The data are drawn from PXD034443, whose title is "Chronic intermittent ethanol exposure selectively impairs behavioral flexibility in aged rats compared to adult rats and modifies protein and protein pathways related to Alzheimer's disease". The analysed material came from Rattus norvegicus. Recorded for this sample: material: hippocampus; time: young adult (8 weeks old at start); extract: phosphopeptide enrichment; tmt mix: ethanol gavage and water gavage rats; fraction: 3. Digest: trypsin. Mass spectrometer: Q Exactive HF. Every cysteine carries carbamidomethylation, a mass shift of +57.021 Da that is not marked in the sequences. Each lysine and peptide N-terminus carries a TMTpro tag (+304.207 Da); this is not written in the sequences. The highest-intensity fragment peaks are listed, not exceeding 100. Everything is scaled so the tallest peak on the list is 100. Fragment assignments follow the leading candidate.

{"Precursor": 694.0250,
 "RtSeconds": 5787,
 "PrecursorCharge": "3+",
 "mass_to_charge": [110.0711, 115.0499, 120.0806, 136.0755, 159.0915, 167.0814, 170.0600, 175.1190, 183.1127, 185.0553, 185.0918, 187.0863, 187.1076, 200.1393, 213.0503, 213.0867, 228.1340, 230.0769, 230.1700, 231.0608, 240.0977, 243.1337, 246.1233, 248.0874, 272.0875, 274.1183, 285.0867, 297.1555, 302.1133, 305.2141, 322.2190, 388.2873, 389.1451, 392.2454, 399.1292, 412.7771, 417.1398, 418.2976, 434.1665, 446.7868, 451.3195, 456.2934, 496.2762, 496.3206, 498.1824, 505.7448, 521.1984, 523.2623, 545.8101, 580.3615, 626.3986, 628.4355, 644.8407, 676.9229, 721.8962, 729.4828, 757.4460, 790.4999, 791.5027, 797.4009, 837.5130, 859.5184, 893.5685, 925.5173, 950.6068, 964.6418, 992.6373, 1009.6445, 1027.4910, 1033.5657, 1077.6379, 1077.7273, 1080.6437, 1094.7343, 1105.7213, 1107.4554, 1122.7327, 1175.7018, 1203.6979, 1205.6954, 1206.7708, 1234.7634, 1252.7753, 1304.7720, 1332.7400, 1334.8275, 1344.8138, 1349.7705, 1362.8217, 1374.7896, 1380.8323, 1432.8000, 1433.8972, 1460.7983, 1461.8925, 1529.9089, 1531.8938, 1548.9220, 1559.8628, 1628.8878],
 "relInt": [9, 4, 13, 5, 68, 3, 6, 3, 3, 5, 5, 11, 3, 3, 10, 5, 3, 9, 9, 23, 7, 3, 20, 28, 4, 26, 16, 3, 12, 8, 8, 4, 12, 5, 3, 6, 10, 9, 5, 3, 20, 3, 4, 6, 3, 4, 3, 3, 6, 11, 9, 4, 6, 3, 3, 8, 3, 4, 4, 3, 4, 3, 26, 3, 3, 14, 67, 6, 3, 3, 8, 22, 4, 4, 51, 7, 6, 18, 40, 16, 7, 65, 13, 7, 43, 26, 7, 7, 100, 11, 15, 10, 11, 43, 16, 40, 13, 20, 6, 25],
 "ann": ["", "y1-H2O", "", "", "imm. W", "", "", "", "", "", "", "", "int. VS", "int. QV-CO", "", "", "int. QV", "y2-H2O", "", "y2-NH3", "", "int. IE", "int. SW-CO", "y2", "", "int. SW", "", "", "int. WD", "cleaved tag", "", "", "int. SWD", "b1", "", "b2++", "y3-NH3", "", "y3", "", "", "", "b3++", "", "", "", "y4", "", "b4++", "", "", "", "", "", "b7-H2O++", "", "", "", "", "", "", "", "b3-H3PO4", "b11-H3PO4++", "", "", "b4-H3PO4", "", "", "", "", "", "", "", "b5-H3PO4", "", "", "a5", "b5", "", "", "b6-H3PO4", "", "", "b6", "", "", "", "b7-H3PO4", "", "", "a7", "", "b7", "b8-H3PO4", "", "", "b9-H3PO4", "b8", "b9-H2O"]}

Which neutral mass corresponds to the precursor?
M = (m/z − 1.00728) × 3 = 2079.053 Da.

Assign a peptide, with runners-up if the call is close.
  SKS[Phospho]VIEQVSWDN, probability 99%

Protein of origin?
Myosin phosphatase Rho-interacting protein (Mprip, Q9ERE6), residues 1018 to 1029.

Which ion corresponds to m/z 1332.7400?
The m/z 1332.7400 peak is b6, meaning the first 6 residues (SKSVIE), charge 1+.

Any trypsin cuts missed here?
1 missed: after K2.

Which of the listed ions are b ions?
b1, b2, b3, b4, b5, b6, b7 and b8.